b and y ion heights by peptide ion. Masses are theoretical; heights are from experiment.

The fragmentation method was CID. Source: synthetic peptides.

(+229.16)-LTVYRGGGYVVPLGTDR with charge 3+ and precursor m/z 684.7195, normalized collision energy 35
658.352[100%] = y6
697.903[98%] = b11(2+)
939.520[94%] = b16(2+)
648.369[73%] = b10(2+)
855.452[65%] = y16(2+)
598.835[31%] = b9(2+)
431.771[25%] = b5(2+)
757.420[24%] = y7
1394.799[24%] = b11
856.489[23%] = y8
1190.616[16%] = y12
802.972[15%] = b13(2+)
343.254[14%] = b1
448.215[14%] = y4
543.370[13%] = b3
673.862[13%] = y13(2+)
831.482[11%] = b14(2+)
329.680[10%] = y6(2+)
561.299[9%] = y5
804.928[9%] = y15(2+)
1295.731[9%] = b10
706.434[8%] = b4
444.302[7%] = b2
517.303[7%] = b8(2+)
755.394[7%] = y14(2+)
882.006[7%] = b15(2+)
746.430[6%] = b12(2+)
1196.662[4%] = b9
488.793[3%] = b7(2+)
1019.552[3%] = y9
460.282[2%] = b6(2+)
1076.573[2%] = y10
1133.595[2%] = y11
290.146[1%] = y2
379.214[1%] = y7(2+)
391.194[1%] = y3
428.748[1%] = y8(2+)
862.535[1%] = b5
919.556[1%] = b6

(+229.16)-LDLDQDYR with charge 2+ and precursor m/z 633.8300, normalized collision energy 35
929.478[100%] = b6
338.182[87%] = y2
686.392[34%] = b4
581.268[21%] = y4
458.281[15%] = b2
809.379[11%] = y6
343.254[3%] = b1
571.365[3%] = b3
924.406[3%] = y7
1092.541[3%] = b7
814.451[2%] = b5

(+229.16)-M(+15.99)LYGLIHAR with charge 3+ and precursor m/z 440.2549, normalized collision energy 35
383.215[100%] = y3
496.299[72%] = y4
710.374[54%] = b4
490.290[44%] = b2
823.459[40%] = b5
666.405[39%] = y6
248.653[28%] = y4(2+)
192.111[21%] = y3(2+)
246.156[20%] = y2
572.823[16%] = b8(2+)
333.706[15%] = y6(2+)
537.304[14%] = b7(2+)
653.353[11%] = b3
175.119[10%] = y1
305.195[10%] = y5(2+)
609.383[10%] = y5
377.206[9%] = b1
936.543[8%] = b6
415.238[5%] = y7(2+)
829.468[2%] = y7
471.780[1%] = y8(2+)

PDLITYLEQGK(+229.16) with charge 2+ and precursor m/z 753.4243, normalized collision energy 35
690.398[100%] = y4
803.482[78%] = y5
433.297[74%] = y2
1067.593[74%] = y7
561.356[67%] = y3
966.546[50%] = y6
703.366[35%] = b6
816.450[31%] = b7
945.493[30%] = b8
1073.551[30%] = b9
326.171[29%] = b3
376.276[22%] = y1
439.255[19%] = b4
540.303[13%] = b5
1130.573[10%] = b10
1180.677[9%] = y8
213.087[4%] = b2
590.842[4%] = y8(2+)
704.898[4%] = y10(2+)
647.384[3%] = y9(2+)
534.300[2%] = y7(2+)
1293.762[1%] = y9

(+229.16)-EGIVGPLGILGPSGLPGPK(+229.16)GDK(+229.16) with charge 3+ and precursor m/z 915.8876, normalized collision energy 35
1156.709[100%] = y7
578.858[73%] = y7(2+)
1185.693[52%] = b21(2+)
1178.735[42%] = b10
784.464[41%] = y12(2+)
1059.656[39%] = y6
1065.651[35%] = b9
755.953[34%] = y11(2+)
1235.756[31%] = b11
628.387[27%] = b4
952.567[26%] = b8
1589.946[23%] = b15
376.276[22%] = y1
529.318[21%] = b3
685.408[20%] = b5
841.006[18%] = y13(2+)
1109.172[16%] = y19(2+)
501.821[14%] = y5(2+)
895.545[13%] = b7
1567.921[11%] = y12
1002.635[10%] = y5
1510.899[9%] = y11
1031.127[8%] = y17(2+)
416.234[7%] = b2
663.911[7%] = y9(2+)
1194.225[7%] = y21(2+)
530.332[6%] = y6(2+)
1099.669[6%] = b19(2+)
1476.862[5%] = b14
548.324[4%] = y3
635.400[4%] = y8(2+)
897.548[4%] = y14(2+)
1326.815[4%] = y9
1681.005[4%] = y13
359.213[3%] = b1
782.461[3%] = b6
926.059[3%] = y15(2+)
1269.793[3%] = y8
1419.841[3%] = b13
707.427[2%] = y10(2+)
1413.847[2%] = y10
1744.021[2%] = b17
982.601[1%] = y16(2+)
1128.180[1%] = b20(2+)
1165.714[1%] = y20(2+)

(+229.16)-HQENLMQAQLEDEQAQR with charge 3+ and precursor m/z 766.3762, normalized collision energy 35
655.330[100%] = b9(2+)
711.872[58%] = b10(2+)
875.385[58%] = y7
591.300[53%] = b8(2+)
1062.005[44%] = b16(2+)
997.976[39%] = b15(2+)
555.782[38%] = b7(2+)
962.457[37%] = b14(2+)
988.469[37%] = y8
898.428[33%] = b13(2+)
746.343[32%] = y6
426.232[29%] = b5(2+)
833.906[25%] = b12(2+)
982.498[19%] = b6
1116.528[14%] = y9
502.273[13%] = y4
369.690[12%] = b4(2+)
374.215[12%] = y3
776.393[12%] = b11(2+)
1187.565[11%] = y10
491.753[10%] = b6(2+)
631.316[10%] = y5
851.457[9%] = b5
1181.594[8%] = b8
1110.556[7%] = b7
303.178[6%] = y2
738.373[6%] = b4
658.315[5%] = y11(2+)
1315.624[5%] = y11
558.768[4%] = y9(2+)
723.836[4%] = y12(2+)
495.288[3%] = b2
594.286[3%] = y10(2+)
624.330[3%] = b3
248.147[2%] = b2(2+)
367.229[2%] = b1
1309.652[2%] = b9
312.669[1%] = b3(2+)
1446.664[1%] = y12

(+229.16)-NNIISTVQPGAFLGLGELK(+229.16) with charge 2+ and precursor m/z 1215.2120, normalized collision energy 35
1330.793[100%] = y11
1099.631[74%] = b8
971.572[27%] = b7
1458.852[25%] = y12
684.424[23%] = b4
1746.000[22%] = y15
571.340[20%] = b3
845.529[19%] = y6
872.504[18%] = b6
1176.719[17%] = y9
1105.682[13%] = y8
1557.920[13%] = y13
458.256[11%] = b2
675.424[11%] = y4
1859.084[11%] = y16
771.456[10%] = b5
958.613[10%] = y7
1658.968[10%] = y14
489.360[8%] = y2
1324.742[8%] = b11
1584.895[8%] = b13
1233.740[7%] = y10
1471.811[7%] = b12
1755.000[6%] = b15
1196.684[5%] = b9
376.276[4%] = y1
788.508[4%] = y5
1941.064[4%] = b17
873.504[3%] = y15(2+)
618.402[2%] = y3
1641.916[2%] = b14
1972.168[2%] = y17
1253.705[1%] = b10
1812.022[1%] = b16

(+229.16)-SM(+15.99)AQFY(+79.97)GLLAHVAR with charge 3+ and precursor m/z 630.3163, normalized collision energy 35
553.320[100%] = y5
482.283[76%] = y4
666.405[68%] = y6
613.808[67%] = y10(2+)
663.333[51%] = b4
836.510[47%] = y8
1110.453[39%] = b7
810.402[30%] = b5
345.224[29%] = y3
822.396[29%] = b12(2+)
1223.537[21%] = b8
857.915[19%] = b13(2+)
540.273[18%] = y9(2+)
772.862[18%] = b11(2+)
333.706[16%] = y6(2+)
464.238[16%] = b2
535.275[14%] = b3
246.156[13%] = y2
1079.540[13%] = y9
418.759[12%] = y8(2+)
241.645[10%] = y4(2+)
779.489[10%] = y7
277.164[8%] = y5(2+)
1053.431[6%] = b6
1226.608[6%] = y10
390.248[5%] = y7(2+)
677.837[5%] = y11(2+)
786.873[5%] = y13(2+)
1407.658[5%] = b10
713.356[4%] = y12(2+)
1336.621[4%] = b9
317.202[2%] = b1

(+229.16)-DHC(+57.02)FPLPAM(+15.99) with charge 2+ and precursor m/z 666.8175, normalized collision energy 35
999.492[100%] = b6
334.143[57%] = y3
789.355[26%] = b4
584.295[21%] = b8(2+)
544.280[18%] = y5
500.250[11%] = b6(2+)
642.287[5%] = b3
237.090[4%] = y2
482.256[4%] = b2
395.181[3%] = b4(2+)
443.708[3%] = b5(2+)
548.776[3%] = b7(2+)
691.348[3%] = y6
886.408[2%] = b5
345.197[1%] = b1
447.227[1%] = y4
851.379[1%] = y7
1167.582[1%] = b8

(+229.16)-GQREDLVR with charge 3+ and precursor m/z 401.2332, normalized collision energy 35
408.214[100%] = b5(2+)
387.271[96%] = y3
514.290[78%] = b7(2+)
464.756[40%] = b6(2+)
175.119[31%] = y1
502.298[19%] = y4
286.179[17%] = b3(2+)
350.701[12%] = b4(2+)
631.341[12%] = y5
274.187[11%] = y2
415.250[11%] = b2
287.192[8%] = b1
394.225[6%] = y6(2+)
571.351[4%] = b3
458.254[3%] = y7(2+)
928.505[1%] = b6

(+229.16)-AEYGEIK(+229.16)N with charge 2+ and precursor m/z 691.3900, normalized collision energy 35
625.363[100%] = b7(2+)
779.377[36%] = b5
430.250[33%] = b2
952.530[31%] = y6
603.403[22%] = y3
789.467[20%] = y5
593.313[17%] = b3
892.461[16%] = b6
490.319[14%] = y2
1081.573[14%] = y7
301.207[11%] = b1
650.335[8%] = b4
732.445[3%] = y4

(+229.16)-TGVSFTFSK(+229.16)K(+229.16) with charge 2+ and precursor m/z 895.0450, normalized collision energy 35
1302.782[100%] = y7
487.308[58%] = b3
820.566[53%] = y3
1215.750[47%] = y6
1068.682[46%] = y5
967.634[45%] = y4
1458.872[40%] = y9
729.940[37%] = y9(2+)
707.411[34%] = b9(2+)
574.340[31%] = b4
822.456[31%] = b6
721.408[28%] = b5
388.239[26%] = b2
1413.814[23%] = b9
376.276[22%] = y1
733.534[22%] = y2
651.895[20%] = y7(2+)
969.524[18%] = b7
1056.556[14%] = b8
1401.851[13%] = y8
331.218[12%] = b1
608.379[10%] = y6(2+)
534.845[8%] = y5(2+)
701.429[3%] = y8(2+)

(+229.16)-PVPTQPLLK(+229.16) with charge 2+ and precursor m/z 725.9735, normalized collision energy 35
1025.656[100%] = y7
426.291[55%] = b2
699.497[43%] = y4
752.450[21%] = b5
376.276[15%] = y1
1075.671[11%] = b8
489.360[10%] = y2
624.392[6%] = b4
962.587[6%] = b7
827.555[4%] = y5
1124.724[4%] = y8
928.603[3%] = y6
327.223[2%] = b1
602.444[2%] = y3

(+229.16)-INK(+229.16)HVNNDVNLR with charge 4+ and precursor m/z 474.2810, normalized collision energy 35
465.270[100%] = b8(3+)
407.781[88%] = b3(2+)
388.913[82%] = b6(3+)
308.674[62%] = y5(2+)
317.876[49%] = b4(3+)
501.314[39%] = y4
476.311[37%] = b4(2+)
525.845[34%] = b5(2+)
844.427[32%] = y7
402.246[31%] = y3
730.384[30%] = y6
350.899[24%] = b5(3+)
616.341[21%] = y5
426.928[16%] = b7(3+)
498.293[11%] = b9(3+)
574.002[11%] = b11(3+)
536.307[8%] = b10(3+)
582.866[8%] = b6(2+)
697.401[8%] = b8(2+)
175.119[6%] = y1
288.203[5%] = y2
457.297[5%] = b2
343.254[4%] = b1
422.717[3%] = y7(2+)
803.957[3%] = b10(2+)
540.781[2%] = y9(2+)
639.888[2%] = b7(2+)
943.496[2%] = y8
365.696[1%] = y6(2+)
479.942[1%] = y10(3+)
517.957[1%] = y11(3+)
746.935[1%] = b9(2+)